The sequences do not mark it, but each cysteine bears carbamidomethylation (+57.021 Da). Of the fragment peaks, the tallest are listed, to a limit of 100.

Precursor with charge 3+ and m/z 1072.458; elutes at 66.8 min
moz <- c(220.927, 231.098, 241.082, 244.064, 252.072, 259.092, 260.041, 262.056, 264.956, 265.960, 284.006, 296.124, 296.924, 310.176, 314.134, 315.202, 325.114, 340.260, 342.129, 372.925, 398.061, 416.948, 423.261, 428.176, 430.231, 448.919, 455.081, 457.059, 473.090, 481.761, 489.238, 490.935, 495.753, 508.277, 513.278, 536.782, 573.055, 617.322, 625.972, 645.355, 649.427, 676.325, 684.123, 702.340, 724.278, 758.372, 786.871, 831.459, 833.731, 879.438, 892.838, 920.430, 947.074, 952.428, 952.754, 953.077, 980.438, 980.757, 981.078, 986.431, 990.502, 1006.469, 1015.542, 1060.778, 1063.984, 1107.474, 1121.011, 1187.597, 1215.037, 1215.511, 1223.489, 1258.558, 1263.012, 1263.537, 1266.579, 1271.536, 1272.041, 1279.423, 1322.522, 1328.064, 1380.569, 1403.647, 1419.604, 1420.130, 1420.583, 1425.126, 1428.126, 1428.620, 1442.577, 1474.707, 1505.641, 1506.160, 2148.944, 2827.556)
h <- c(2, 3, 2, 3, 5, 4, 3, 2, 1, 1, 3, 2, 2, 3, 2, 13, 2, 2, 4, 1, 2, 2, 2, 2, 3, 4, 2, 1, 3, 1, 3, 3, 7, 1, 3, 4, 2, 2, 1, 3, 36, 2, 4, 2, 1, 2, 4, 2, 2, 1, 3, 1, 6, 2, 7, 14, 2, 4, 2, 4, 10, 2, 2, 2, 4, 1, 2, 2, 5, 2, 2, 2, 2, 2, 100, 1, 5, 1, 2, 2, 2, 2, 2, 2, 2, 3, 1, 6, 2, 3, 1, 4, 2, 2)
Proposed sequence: EETPSENGMNN(deam)GDHEVASEDGPSSVSKDPAK, probable, 95%
Formula: C128H199N37O58S | Theoretical neutral mass: 3214.3480 Da | Matched intensity: 25% | Bonds covered: 17 of 30 | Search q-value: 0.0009 | Observed mass: 3214.352 Da | Order not fixed by the main ion series: P4-E6, G8-M9, G12-D13, H14-V16, S18-E19, P22-S23, S24-V25, S26-K27, P29-K31
Assigned peaks:
231.098 a2
241.082 b2-H2O
259.092 b2
296.124 internal-PSE-H2O
314.134 internal-PSE
315.202 y3
342.129 b3-H2O
428.176 internal-PSEN
430.231 y4
508.277 y10++
536.782 y11++
645.355 y6
702.340 y14++
831.459 y8
920.430 y18++
952.754 y28+++
986.431 y29+++
1006.469 y20++
1015.542 y10
1063.984 y21++
1121.011 y22++
1187.597 y12
1215.037 y24++
1263.537 y25-NH3++
1272.041 y25++
1328.064 y26-NH3++
1403.647 y14
1419.604 y28-H2O++
1428.620 y28++
1442.577 b28-NH3++
1474.707 y15

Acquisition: Proteolysis was carried out with trypsin. Recorded on Q Exactive.